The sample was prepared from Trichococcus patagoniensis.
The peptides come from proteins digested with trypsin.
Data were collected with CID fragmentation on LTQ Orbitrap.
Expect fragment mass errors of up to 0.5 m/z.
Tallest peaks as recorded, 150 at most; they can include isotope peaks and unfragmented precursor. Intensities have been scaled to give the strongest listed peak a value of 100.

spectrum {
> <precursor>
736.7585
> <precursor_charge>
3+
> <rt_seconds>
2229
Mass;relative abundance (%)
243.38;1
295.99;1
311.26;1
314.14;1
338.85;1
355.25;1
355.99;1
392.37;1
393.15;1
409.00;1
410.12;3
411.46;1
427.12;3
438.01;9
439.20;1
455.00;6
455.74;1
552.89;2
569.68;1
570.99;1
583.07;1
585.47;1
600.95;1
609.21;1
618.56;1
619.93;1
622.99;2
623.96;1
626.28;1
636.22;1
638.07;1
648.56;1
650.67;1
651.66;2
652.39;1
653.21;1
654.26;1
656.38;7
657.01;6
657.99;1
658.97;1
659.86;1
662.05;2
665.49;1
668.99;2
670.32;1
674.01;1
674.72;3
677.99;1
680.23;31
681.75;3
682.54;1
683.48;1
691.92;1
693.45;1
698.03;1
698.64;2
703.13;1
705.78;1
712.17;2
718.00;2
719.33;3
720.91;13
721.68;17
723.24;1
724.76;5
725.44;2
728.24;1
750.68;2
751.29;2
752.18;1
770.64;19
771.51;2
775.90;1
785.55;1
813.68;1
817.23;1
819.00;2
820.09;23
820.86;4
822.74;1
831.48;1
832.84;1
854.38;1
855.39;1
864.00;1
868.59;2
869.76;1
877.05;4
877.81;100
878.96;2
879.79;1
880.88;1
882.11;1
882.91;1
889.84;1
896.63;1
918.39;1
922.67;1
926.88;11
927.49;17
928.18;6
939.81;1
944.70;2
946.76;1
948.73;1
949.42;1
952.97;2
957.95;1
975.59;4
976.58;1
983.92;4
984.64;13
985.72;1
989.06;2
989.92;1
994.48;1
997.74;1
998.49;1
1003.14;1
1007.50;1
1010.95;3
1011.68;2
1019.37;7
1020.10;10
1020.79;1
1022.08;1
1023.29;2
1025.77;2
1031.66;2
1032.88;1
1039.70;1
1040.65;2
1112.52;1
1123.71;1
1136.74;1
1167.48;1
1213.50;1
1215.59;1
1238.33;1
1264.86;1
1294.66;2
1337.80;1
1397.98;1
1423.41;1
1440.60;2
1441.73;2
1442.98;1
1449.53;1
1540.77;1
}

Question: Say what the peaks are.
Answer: y13^2+ 720.91; y14^2+ 770.64; y15^2+ 820.09; y16^2+ 877.81; y17^2+ 926.88; y18^2+ 983.92; y18^3+ 656.38; y19^3+ 680.23; y20^3+ 718.00; y16-H2O^2+ 868.59

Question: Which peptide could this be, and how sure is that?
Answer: GLANVDVVPVGKDRWAIITGK, probability 99%

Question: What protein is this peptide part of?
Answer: 6-phospho-beta-glucosidase (C8U37_104112, A0A2T5INR2), residues 28 to 48.

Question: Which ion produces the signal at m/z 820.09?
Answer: For m/z 820.09, the assignment is y15^2+: the last 15 residues (VVPVGKDRWAIITGK), charge 2+.